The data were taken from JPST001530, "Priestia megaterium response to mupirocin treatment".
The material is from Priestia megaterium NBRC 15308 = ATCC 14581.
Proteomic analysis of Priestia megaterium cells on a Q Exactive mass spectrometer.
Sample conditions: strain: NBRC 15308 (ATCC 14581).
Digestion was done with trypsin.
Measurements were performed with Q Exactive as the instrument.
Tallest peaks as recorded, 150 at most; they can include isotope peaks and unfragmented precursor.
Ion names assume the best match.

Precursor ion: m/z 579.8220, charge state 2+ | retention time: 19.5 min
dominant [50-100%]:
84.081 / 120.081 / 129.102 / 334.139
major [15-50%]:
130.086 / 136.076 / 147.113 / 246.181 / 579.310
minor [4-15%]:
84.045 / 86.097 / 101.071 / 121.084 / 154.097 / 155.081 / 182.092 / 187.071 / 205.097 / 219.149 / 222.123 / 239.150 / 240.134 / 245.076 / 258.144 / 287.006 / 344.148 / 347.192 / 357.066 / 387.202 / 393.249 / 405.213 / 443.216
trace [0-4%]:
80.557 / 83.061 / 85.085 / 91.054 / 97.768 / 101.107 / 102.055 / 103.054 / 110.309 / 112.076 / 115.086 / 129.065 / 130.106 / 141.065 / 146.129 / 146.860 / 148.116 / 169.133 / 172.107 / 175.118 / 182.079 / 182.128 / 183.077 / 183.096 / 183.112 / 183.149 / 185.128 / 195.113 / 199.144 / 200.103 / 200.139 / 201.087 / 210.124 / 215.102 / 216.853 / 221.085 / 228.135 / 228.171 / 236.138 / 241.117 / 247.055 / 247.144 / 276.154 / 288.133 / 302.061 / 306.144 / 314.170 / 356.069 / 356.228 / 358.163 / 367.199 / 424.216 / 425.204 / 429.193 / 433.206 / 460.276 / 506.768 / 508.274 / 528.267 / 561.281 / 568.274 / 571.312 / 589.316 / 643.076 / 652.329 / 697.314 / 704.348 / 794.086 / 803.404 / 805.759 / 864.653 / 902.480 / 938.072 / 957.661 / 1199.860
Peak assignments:
* 84.045 = imm. E-H2O
* 84.081 = imm. K-NH3
* 85.085 = imm. K-NH3+i
* 86.097 = imm. L/I
* 101.071 = imm. Q
* 101.107 = a1
* 102.055 = imm. E
* 129.102 = y1-H2O
* 130.086 = y1-NH3
* 130.106 = y1-H2O+i
* 147.113 = y1
* 148.116 = y1+i
* 239.150 = b2-H2O
* 240.134 = b2-NH3
* 258.144 = y2-H2O
* 276.154 = y2
* 347.192 = y3
* 356.228 = b3
* 460.276 = y4
* 506.768 = b9²⁺
* 571.312 = prec-NH3²⁺
* 589.316 = y5
* 704.348 = y6
* 902.480 = y8
Top hit: KQVVDEIAEK
ID confidence: very strong
Modifications: none | Calculated mass: 1157.6292 Da | Precursor mass error: +0.2 ppm | Intensity explained: 43% | Backbone bonds with an ion: 8 of 9 | Species: Priestia megaterium | Measured neutral mass: 1157.629 Da